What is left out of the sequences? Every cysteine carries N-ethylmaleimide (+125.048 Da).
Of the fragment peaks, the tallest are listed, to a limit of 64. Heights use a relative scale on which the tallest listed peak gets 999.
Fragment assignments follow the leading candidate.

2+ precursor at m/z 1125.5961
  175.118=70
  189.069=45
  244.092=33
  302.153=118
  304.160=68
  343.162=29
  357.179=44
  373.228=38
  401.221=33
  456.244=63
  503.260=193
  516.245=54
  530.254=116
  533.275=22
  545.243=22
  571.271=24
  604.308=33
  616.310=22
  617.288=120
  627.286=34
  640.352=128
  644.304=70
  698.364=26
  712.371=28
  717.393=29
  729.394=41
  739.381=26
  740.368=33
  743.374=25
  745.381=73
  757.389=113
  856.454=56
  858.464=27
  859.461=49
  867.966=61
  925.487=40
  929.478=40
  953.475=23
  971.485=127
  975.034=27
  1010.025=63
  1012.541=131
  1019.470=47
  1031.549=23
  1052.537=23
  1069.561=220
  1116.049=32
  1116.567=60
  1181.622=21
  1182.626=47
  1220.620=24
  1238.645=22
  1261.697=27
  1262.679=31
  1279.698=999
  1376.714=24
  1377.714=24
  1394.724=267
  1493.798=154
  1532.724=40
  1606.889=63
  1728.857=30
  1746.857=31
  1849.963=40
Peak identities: 175.118 -> y1, 304.160 -> y2, 530.254 -> y4, 617.288 -> y5, 745.381 -> y6, 858.464 -> y7, 1012.541 -> y9, 1069.561 -> y10, 1279.698 -> y12, 640.352 -> y12^2+, 1394.724 -> y13, 1493.798 -> y14, 1606.889 -> y15, 867.966 -> y16^2+, 1849.963 -> y17, 925.487 -> y17^2+, 1031.549 -> y19^2+, 189.069 -> b2, 302.153 -> b3, 401.221 -> b4, 516.245 -> b5, 644.304 -> b6, 757.389 -> b7, 856.454 -> b8, 971.485 -> b9, 1181.622 -> b11, 1238.645 -> b12, 1052.537 -> y10-NH3, 1261.697 -> y12-H2O, 1262.679 -> y12-NH3, 1376.714 -> y13-H2O, 859.461 -> y16-NH3^2+, 627.286 -> b6-NH3, 739.381 -> b7-H2O, 740.368 -> b7-NH3, 953.475 -> b9-H2O, 1220.620 -> b12-H2O, 373.228 -> a4, 616.310 -> a6, 729.394 -> a7, 244.092 -> int. DQ, 343.162 -> int. VDQ, 357.179 -> int. DQL, 456.244 -> int. LVDQ, 1377.714 -> y13-H2O M+1
Sequence: MGLVDQLVDPLGPGIKSPEER
How sure: almost certain
Other candidates: none
Mods: none
Share of listed intensity explained: 82%
Bond coverage: 16 of 20
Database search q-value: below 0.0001
Protein's organism: Rattus norvegicus
Residues the ladder does not order: M1-G2, P10-L11, P13-G14, P18-E19

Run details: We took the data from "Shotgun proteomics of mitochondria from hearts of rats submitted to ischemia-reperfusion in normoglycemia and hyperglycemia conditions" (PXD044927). The sample under study is from Rattus norvegicus. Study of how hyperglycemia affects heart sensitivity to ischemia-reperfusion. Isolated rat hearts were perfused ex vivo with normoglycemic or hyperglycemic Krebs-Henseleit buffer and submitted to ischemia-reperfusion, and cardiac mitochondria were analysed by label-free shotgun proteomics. Sample conditions: material: cardiac mitochondria; treatment: ex vivo ischemia-reperfusion; medium: hyperglycemic Krebs-Henseleit buffer. Protease for the digest: trypsin. The instrument was Q Exactive HF.